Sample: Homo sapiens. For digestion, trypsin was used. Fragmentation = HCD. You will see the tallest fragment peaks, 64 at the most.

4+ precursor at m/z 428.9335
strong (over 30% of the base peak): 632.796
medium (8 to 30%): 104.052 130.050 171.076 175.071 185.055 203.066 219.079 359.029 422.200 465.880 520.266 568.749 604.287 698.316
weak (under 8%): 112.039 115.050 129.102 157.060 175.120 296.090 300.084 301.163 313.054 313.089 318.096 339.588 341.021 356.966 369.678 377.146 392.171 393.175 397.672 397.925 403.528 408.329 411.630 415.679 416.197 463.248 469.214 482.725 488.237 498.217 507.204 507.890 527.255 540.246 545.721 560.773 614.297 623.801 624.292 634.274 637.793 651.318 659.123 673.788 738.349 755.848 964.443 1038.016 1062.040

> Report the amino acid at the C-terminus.
Lysine, written K.

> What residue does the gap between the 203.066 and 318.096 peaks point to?
Delta = 115.030; match: aspartate (D) (residue mass 115.027).

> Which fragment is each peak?
463.248: y3 +C[Carbamidomethyl]RK, 520.266: y4 +G, 651.318: y5 +M, 738.349: y6 +S, 369.678: y6 2+, 964.443: y8 +PE, 482.725: y8 2+, 560.773: y9 2+ +R, 604.287: y10 2+ +S, 632.796: y11 2+ +G, 422.200: y11 3+, 698.316: y12 2+ +M, 465.880: y12 3+, 203.066: b2 +DS, 318.096: b3 +D, 129.102: y1-H2O, 634.274: y5-NH3, 623.801: y11-H2O 2+, 624.292: y11-NH3 2+, 185.055: b2-H2O, 300.084: b3-H2O, 175.071: a2, 219.079: SM internal, 301.163: GSR internal, 104.052: imm M

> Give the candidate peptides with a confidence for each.
DSDMGSRPESMGC[Carbamidomethyl]RK
Match probability: 99%
Also possible: none found

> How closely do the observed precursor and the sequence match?
Compared with the calculated m/z (428.9342), the error amounts to -1.6 ppm.

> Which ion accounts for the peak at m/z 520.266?
m/z 520.266 corresponds to y4, i.e. the last 4 residues (GCRK), charge 1+.